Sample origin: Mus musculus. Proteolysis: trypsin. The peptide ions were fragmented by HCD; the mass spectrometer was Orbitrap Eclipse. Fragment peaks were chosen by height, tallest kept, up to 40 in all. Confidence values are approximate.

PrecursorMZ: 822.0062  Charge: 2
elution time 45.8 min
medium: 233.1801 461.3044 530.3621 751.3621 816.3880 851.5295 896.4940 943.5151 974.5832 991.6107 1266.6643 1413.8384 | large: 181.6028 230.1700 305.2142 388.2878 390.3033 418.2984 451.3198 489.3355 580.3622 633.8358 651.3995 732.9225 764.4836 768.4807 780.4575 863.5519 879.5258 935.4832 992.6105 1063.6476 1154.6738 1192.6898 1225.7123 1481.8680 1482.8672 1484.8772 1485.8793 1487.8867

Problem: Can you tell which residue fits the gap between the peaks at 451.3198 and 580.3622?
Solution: Subtraction gives 129.0424, which matches the residue mass of glutamate (E) (129.0426).

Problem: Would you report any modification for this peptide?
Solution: Yes, the following: a TMTpro tag on the N-terminus and a TMTpro tag on K9.

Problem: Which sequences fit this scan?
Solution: {"[TMTpro]-LAYQVLAEK[TMTpro]": "99%"}

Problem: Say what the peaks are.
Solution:
451.32  y1 +K[TMTpro]
580.36  y2 +E
651.40  y3 +A
764.48  y4 +L
863.55  y5 +V
991.61  y6 +Q
1154.67  y7 +Y
1225.71  y8 +A
418.30  b1 +[TMTpro]-L
489.34  b2 +A
780.46  b4 +YQ
879.53  b5 +V
992.61  b6 +L
1063.65  b7 +A
1192.69  b8 +E
390.30  a1
851.53  a5
305.21  tag ion

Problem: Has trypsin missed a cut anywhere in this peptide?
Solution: No site was missed.